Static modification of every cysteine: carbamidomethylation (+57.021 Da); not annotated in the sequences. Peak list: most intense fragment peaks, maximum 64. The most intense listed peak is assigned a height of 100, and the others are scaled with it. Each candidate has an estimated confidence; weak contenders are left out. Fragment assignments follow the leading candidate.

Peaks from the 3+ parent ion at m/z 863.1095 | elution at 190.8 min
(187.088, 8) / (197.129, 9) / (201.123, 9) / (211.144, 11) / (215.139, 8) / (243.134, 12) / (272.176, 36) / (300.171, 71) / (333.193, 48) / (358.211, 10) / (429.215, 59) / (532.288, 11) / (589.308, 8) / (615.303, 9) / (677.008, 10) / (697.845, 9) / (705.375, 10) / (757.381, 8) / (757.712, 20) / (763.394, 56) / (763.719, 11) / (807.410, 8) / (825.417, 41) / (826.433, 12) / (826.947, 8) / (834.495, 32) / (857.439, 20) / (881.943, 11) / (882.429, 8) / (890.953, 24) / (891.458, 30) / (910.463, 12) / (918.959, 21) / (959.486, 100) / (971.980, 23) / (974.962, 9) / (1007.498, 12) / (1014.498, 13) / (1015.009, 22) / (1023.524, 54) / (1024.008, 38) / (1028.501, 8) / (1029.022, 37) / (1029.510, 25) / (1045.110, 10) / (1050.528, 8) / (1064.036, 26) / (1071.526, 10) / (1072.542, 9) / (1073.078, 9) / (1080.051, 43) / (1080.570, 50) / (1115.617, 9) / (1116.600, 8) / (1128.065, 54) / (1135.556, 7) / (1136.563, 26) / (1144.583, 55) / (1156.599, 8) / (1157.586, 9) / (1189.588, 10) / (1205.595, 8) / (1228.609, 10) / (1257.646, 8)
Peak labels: [(333.193, "y2 +WK"), (532.288, "y4 +AQ"), (1115.617, "y9"), (705.375, "y11(2+) +MY"), (826.433, "y13(2+) +IE"), (890.953, "y14(2+) +E"), (959.486, "y15(2+) +H"), (1023.524, "y16(2+) +Q"), (1080.051, "y17(2+) +L"), (1144.583, "y18(2+) +E"), (825.417, "y19(3+) +W"), (300.171, "b2 +LW"), (429.215, "b3 +E"), (807.410, "b6 +LQH"), (971.980, "b15(2+)"), (1028.501, "b16(2+) +I"), (1064.036, "b17(2+) +A"), (1128.065, "b18(2+) +Q"), (881.943, "y14-H2O(2+)"), (882.429, "y14-NH3(2+)"), (1014.498, "y16-H2O(2+)"), (1015.009, "y16-NH3(2+)"), (1071.526, "y17-NH3(2+)"), (1135.556, "y18-H2O(2+)"), (1228.609, "y19-H2O(2+)"), (272.176, "a2"), (857.439, "p-NH3(3+)"), (215.139, "int(EL-CO)"), (243.134, "int(EL)"), (891.458, "y14(2+) iso1")]
Sequence: LWELQHEIEMYRQSVIAQWK (prob. 0.99)
Formula: C119H179N31O32S
Precursor error: +0.5 ppm
Share of listed intensity explained: 61%
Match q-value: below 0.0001
Protein: Fatty-acid amide hydrolase 1 (Faah, O08914)
Order not shown by the fragments: I8-E9, M10-Y11, R12-V15, W19-K20

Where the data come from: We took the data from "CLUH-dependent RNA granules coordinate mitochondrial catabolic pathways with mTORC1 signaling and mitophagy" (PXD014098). Organism: Mus musculus. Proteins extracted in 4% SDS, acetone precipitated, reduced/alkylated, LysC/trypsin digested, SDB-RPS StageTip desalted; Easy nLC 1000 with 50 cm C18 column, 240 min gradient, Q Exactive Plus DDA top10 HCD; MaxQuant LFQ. Experimental condition: material: primary hepatocytes; genotype: liver-specific Cluh knockout. The proteins had been digested by trypsin. How were the ions fragmented? By HCD.